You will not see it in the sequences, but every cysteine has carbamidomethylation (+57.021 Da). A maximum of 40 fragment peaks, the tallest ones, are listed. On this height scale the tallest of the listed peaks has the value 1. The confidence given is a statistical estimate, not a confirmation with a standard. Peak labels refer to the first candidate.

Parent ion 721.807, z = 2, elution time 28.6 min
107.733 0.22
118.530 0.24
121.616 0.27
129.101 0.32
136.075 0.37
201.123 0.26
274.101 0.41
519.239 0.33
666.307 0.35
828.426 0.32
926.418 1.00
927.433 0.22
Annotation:
519.24: y4
666.31: y5
926.42: y7
274.10: b3
129.10: y1-H2O
136.08: imm(Y)
Candidate: TGDENPYFENEK
P(correct): 90%
Modifications: none | Backbone bonds with an ion: 4 of 11 | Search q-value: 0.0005 | Source protein: BSD domain-containing protein (ASPBRDRAFT_278438, A0A1L9UCQ2) | Protein's organism: Aspergillus brasiliensis

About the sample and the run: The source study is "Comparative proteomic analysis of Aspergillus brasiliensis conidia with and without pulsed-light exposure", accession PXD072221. This one is from Aspergillus brasiliensis CBS 101740. Sample details: strain: CBS 101740; material: conidia; treatment: pulsed light; dose: 1.24 J/cm2. The proteins were cleaved with trypsin. MS used: Q Exactive HF.